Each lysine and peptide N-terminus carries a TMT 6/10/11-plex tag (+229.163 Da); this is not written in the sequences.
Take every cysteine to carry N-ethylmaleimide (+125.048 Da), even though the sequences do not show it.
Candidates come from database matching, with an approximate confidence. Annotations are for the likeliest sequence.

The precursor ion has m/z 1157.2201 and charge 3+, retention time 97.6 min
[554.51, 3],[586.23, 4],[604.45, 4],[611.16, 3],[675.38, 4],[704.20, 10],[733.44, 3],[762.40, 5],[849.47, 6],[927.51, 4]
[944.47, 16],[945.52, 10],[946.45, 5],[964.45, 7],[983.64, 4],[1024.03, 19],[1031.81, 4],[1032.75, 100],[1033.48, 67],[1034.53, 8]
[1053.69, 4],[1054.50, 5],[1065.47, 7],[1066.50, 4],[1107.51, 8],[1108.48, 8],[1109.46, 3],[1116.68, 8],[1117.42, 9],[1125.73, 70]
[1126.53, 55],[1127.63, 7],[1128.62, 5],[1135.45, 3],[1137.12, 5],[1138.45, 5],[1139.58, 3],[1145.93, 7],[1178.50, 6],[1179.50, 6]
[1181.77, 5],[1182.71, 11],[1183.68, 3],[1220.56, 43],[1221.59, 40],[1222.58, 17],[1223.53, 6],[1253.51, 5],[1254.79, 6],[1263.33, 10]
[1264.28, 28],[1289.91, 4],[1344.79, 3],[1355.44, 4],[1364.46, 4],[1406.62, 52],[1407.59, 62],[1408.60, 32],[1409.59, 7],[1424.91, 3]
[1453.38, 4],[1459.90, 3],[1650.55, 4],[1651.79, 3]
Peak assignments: y2 at 604.45; y3 at 675.38; y4 at 762.40; y5 at 849.47; y6 at 964.45; y7 at 1065.47; y8 at 1178.50; y11++ at 733.44; y17++ at 1032.75; y18++ at 1125.73; y20++ at 1263.33; b6 at 944.47; b7 at 1107.51; b8 at 1220.56; b9 at 1406.62; y18-H2O++ at 1116.68; y18-NH3++ at 1117.42; b6 iso1 at 945.52; y7 iso1 at 1066.50; b8 iso1 at 1221.59
Rank 1: VCNSSVYLWPNSDANTGELTDSSACK
How sure: high
Mods: only the fixed ones
Chemical formula: C143[13C]8H231N35[15N]2O52S2
Monoisotopic mass: 3468.6219 Da
Mass error: +4.8 ppm
Bond coverage: 12 of 25
Protein's organism: Mus musculus
Neutral mass: 3468.638 Da
Order not fixed by the main ion series: V1-V6, P10-N15, T16-E18, C25-K26

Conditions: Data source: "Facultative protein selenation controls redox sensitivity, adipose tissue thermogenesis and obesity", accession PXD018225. Source species: Mus musculus. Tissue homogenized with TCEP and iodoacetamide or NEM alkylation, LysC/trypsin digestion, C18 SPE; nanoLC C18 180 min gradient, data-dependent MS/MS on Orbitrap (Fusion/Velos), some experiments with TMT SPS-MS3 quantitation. The proteins underwent trypsin digestion. Fragmentation: CID; instrument: LTQ Orbitrap Velos. Fragment tolerance: 0.5 m/z.